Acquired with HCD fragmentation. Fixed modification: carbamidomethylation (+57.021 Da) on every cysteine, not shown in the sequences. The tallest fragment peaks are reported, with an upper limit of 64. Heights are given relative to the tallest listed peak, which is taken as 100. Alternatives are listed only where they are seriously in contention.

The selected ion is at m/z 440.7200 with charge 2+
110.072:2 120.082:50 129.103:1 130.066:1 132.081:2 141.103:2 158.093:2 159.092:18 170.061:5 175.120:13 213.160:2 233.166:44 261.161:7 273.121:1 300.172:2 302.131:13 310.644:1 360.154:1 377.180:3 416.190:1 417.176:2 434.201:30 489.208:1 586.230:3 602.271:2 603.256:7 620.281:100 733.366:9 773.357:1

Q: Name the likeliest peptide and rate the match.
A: FLWGSDR
Confidence: 0.99

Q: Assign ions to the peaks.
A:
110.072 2 ?
120.082 50 immonium F
129.103 1 ?
130.066 1 ?
132.081 2 ?
141.103 2 ?
158.093 2 y1-NH3+
159.092 18 immonium W
170.061 5 ?
175.120 13 y1+
213.160 2 ?
233.166 44 a2+
261.161 7 b2+
273.121 1 y2-NH3+
300.172 2 internal-LW
302.131 13 y5-NH3++
310.644 1 y5++
360.154 1 y3-NH3+
377.180 3 y3+
416.190 1 y4-H2O+
417.176 2 y4-NH3+
434.201 30 y4+
489.208 1 ?
586.230 3 ?
602.271 2 y5-H2O+
603.256 7 y5-NH3+
620.281 100 y5+
733.366 9 y6+
773.357 1 ?

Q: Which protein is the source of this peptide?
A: KN motif and ankyrin repeat domain-containing protein 4 (KANK4, Q5T7N3), residues 522 to 528.

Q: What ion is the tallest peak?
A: That peak, m/z 620.281, is y5+: the last 5 residues (WGSDR), charge 1+.

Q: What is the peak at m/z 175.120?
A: The ion at m/z 175.120 is y1+, corresponding to the last residue (R), charge 1+.